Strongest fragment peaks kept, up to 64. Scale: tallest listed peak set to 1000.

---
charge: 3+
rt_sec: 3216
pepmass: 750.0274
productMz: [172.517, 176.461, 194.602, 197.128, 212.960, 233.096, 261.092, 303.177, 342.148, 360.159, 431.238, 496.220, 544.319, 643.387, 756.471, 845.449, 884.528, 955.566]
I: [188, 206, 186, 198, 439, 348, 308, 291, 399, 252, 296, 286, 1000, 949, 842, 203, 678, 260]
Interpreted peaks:
303.18: y2 +QR
431.24: y3 +Q
544.32: y4 +L
643.39: y5 +V
756.47: y6 +L
884.53: y7 +Q
955.57: y8 +A
261.09: b2 +EM
360.16: b3 +V
342.15: b3-H2O
233.10: a2
Best match: EMVATQQEM(+15.99)NDAQLVLQQR
Probability correct: 0.99
Calculated monoisotopic mass: 2247.0624 Da; Share of listed intensity explained: 77%; Backbone bonds with an ion: 9 of 18; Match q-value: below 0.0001; Species: Bos taurus; Neutral mass: 2247.060 Da; Order not shown by the fragments: E1-M2, A4-D11, Q18-R19

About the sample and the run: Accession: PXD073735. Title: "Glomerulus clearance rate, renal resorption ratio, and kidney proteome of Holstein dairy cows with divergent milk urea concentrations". organism=Bos taurus. The sample: strain: German Holstein; material: kidney cortex and medulla; medium: total mixed ration, 15% crude protein. The digestion used trypsin. Note that the instrument was Q Exactive HF.